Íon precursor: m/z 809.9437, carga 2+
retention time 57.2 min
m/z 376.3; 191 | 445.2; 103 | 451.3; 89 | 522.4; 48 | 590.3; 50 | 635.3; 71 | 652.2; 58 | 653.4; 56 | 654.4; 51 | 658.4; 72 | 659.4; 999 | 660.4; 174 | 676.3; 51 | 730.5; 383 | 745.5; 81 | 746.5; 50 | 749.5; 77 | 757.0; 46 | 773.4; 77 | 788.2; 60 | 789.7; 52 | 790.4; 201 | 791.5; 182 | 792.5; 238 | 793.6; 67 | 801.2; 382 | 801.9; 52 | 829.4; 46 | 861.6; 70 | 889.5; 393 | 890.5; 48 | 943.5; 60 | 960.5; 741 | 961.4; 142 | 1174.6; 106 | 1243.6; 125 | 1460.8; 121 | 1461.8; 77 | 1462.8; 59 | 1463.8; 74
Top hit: (tmt)-SQGSSNVAPGEK(tmt), very high
Modified residues: a TMT 6/10/11-plex tag on the N-terminus and a TMT 6/10/11-plex tag on K12
Chemical formula: C62[13C]8H117N17[15N]2O24
Calculated monoisotopic mass: 1617.8728 Da
Mass error: +0.0 ppm
Intensity explained: 70%
Cleavages seen: 6 of 11
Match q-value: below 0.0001
Interpreted peaks: 376.3 -> y1, 445.2 -> b2, 658.4 -> b5-H2O, 659.4 -> y4, 660.4 -> y4 13C, 676.3 -> b5, 730.5 -> y5, 773.4 -> b6-NH3, 790.4 -> b6, 801.2 -> prec-H2O²⁺, 829.4 -> y6, 889.5 -> b7, 890.5 -> b7 13C, 960.5 -> b8, 961.4 -> b8 13C, 1174.6 -> y10, 1243.6 -> b11

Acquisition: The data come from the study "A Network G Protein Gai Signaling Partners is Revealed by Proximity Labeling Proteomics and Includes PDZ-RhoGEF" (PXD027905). Biological source: Homo sapiens. Digestion protease: trypsin. Instrument = Orbitrap Fusion; fragmentation = CID. The fragment scans are low resolution (about ±0.5 m/z).